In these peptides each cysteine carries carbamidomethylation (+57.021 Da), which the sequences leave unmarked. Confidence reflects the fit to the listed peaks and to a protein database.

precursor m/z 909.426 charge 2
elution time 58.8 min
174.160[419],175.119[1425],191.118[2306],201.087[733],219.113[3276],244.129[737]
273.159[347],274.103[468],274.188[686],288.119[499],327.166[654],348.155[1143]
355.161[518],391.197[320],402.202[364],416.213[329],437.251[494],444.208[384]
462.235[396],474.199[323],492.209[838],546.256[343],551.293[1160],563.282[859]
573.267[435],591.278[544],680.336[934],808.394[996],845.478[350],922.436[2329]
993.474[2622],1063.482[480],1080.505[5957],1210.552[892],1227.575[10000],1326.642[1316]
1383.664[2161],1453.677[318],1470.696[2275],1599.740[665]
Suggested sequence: FAESGVFSANQENYVR
Confidence in the match: very strong
Molecular formula: C80H116N22O27; Monoisotopic mass: 1816.8380 Da; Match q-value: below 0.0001
Peak annotations:
174.160[419] unassigned,175.119[1425] y1,191.118[2306] a2,201.087[733] internal-AE,219.113[3276] b2,244.129[737] internal-SGV
273.159[347] unassigned,274.103[468] internal-ESG,274.188[686] y2,288.119[499] internal-AES,327.166[654] unassigned,348.155[1143] b3
355.161[518] unassigned,391.197[320] internal-SGVF,402.202[364] unassigned,416.213[329] unassigned,437.251[494] y3,444.208[384] unassigned
462.235[396] unassigned,474.199[323] b5-H2O,492.209[838] b5,546.256[343] unassigned,551.293[1160] y4,563.282[859] a6
573.267[435] b6-H2O,591.278[544] b6,680.336[934] y5,808.394[996] y6,845.478[350] unassigned,922.436[2329] y7
993.474[2622] y8,1063.482[480] y9-NH3,1080.505[5957] y9,1210.552[892] y10-NH3,1227.575[10000] y10,1326.642[1316] y11
1383.664[2161] y12,1453.677[318] y13-NH3,1470.696[2275] y13,1599.740[665] y14

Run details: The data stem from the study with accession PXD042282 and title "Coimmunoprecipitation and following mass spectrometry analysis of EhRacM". Organism: Entamoeba histolytica HM-1:IMSS. Experimental condition: strain: HM-1:IMSS; material: trophozoites; genotype: HA-EhRacM overexpression; treatment: DSP crosslinking; medium: BIS medium; extract: anti-HA co-immunoprecipitation eluate. The digesting enzyme was trypsin. Note that the instrument was Orbitrap Fusion Lumos.